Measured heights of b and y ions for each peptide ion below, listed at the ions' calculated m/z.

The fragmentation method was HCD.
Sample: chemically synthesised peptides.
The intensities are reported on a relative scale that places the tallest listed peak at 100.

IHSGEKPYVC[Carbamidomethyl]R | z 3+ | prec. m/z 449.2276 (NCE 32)
175.12 9 y1
251.15 54 b2
335.15 12 y2
338.18 5 b3
347.67 51 y5++
395.20 2 b4
411.72 13 y6++
434.22 35 y3
476.24 1 y7++
504.75 6 y8++
524.25 5 b5
548.27 49 y9++
597.28 39 y4
616.80 9 y10++
652.34 2 b6
694.33 100 y5
822.43 5 y6
951.47 1 y7
1008.49 3 y8
1095.53 2 y9

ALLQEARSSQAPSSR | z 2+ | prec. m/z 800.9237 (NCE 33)
175.12 60 y1
185.13 50 b2
262.15 10 y2
298.21 12 b3
349.18 8 y3
446.24 63 y4
517.27 32 y5
523.77 96 y10++
555.31 10 b5
588.29 9 y11++
645.33 15 y6
652.32 12 y12++
708.86 18 y13++
732.36 23 y7
782.45 18 b7
819.40 69 y8
956.52 8 b9
1084.57 28 b10
1155.61 100 b11
1339.70 17 b13
1426.73 25 b14

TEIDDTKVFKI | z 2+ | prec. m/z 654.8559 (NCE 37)
132.10 4 y1
231.10 100 b2
260.20 22 y2
344.18 3 b3
407.27 7 y3
483.27 2 y8++
506.33 6 y4
539.81 2 y9++
574.24 2 b5
634.43 3 y5
735.48 7 y6
850.50 6 y7
902.45 6 b8
965.53 18 y8
1078.61 11 y9

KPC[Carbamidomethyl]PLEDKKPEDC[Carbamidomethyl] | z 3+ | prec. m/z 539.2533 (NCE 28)
179.05 88 y1
226.15 12 b2
294.08 19 y2
386.19 12 b3
388.68 25 y6++
446.20 50 y7++
483.24 6 b4
520.17 31 y4
548.79 12 b9++
596.32 19 b5
615.79 25 y10++
648.27 19 y5
661.84 19 b11++
695.80 25 y11++
719.36 75 b12++
725.37 25 b6
744.33 100 y12++
776.36 6 y6
840.39 25 b7
891.39 12 y7
968.49 12 b8
1230.57 19 y10

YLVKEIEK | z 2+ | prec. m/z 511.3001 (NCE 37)
147.11 43 y1
276.16 23 y2
277.15 77 b2
323.69 5 y5++
373.23 13 y6++
373.73 3 b6++
376.22 6 b3
389.24 40 y3
429.77 18 y7++
504.32 3 b4
518.28 51 y4
633.36 17 b5
646.38 75 y5
745.45 100 y6
746.44 35 b6
858.53 23 y7
875.49 2 b7

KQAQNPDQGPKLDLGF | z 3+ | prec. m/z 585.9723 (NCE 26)
166.09 100 y1
223.11 45 y2
257.16 2 b2
328.20 3 b3
336.19 2 y3
391.69 3 b7++
395.23 3 y7++
451.22 1 y4
455.72 3 b8++
456.26 5 b4
484.23 4 b9++
564.30 5 y5
570.30 24 b5
593.81 10 y11++
653.35 3 b12++
667.35 2 b6
710.86 23 b13++
750.38 2 y14++
767.40 37 b14++
782.38 11 b7
789.45 7 y7
795.92 64 b15++
814.41 2 y15++
846.47 11 y8
910.44 8 b8
967.46 4 b9
974.53 3 y9

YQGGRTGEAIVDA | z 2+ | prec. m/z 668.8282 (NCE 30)
205.08 46 y2
292.13 32 b2
304.15 21 y3
425.20 3 b8++
460.71 51 b9++
488.27 2 y5
517.26 21 b10++
562.27 3 b5
566.79 3 b11++
624.30 6 b12++
663.32 2 b6
720.34 2 b7
849.38 14 b8
920.42 82 b9
988.51 2 y10
1033.51 100 b10
1045.53 35 y11
1132.57 23 b11
1173.59 2 y12

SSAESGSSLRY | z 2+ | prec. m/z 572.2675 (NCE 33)
175.07 15 b2
182.08 9 y1
246.11 8 b3
338.18 6 y2
375.15 5 b4
451.27 4 y3
462.18 1 b5
538.30 11 y4
625.33 14 y5
682.35 46 y6
769.38 100 y7
898.43 41 y8
962.45 3 b10
969.46 26 y9
1056.50 2 y10

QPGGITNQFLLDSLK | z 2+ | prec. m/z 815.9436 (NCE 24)
147.11 10 y1
226.12 3 b2
260.20 7 y2
283.14 1 b3
340.16 1 b4
347.23 21 y3
453.25 3 b5
462.26 29 y4
554.29 1 b6
575.34 25 y5
589.82 5 y10++
646.37 4 y11++
668.34 3 b7
688.42 19 y6
703.39 11 y13++
751.91 15 y14++
796.39 2 b8
835.49 26 y7
963.55 18 y8
1056.55 1 b10
1077.59 41 y9
1169.63 1 b11
1178.64 100 y10
1284.66 1 b12
1291.73 3 y11
1348.75 2 y12
1405.77 12 y13

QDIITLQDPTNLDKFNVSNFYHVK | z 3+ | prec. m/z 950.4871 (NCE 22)
244.09 17 b2
357.18 42 b3
470.26 25 b4
554.28 17 y9++
571.31 8 b5
684.39 8 b6
894.45 17 y7
927.48 17 b8
961.99 67 y16++
1019.51 50 y17++
1083.53 50 y18++
1140.08 42 y19++
1190.60 100 y20++
1247.14 58 y21++
1303.68 17 y22++

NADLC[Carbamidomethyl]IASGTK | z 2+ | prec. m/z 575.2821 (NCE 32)
147.11 9 y1
186.09 100 b2
248.16 5 y2
301.11 43 b3
305.18 17 y3
368.69 5 y7++
392.21 41 y4
414.20 9 b4
425.23 5 y8++
463.25 60 y5
518.26 2 y10++
574.23 2 b5
576.34 49 y6
736.37 86 y7
849.45 50 y8
964.48 87 y9
1035.51 11 y10

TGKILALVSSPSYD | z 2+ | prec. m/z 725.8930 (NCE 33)
134.04 2 y1
287.17 10 b3
297.11 41 y2
349.23 1 b7++
384.14 7 y3
398.77 4 b8++
400.26 19 b4
481.19 100 y4
513.34 17 b5
568.22 15 y5
584.38 25 b6
655.26 4 y6
697.46 33 b7
754.33 4 y7
796.53 26 b8
867.41 2 y8
883.56 9 b9
970.59 11 b10
1154.68 5 b12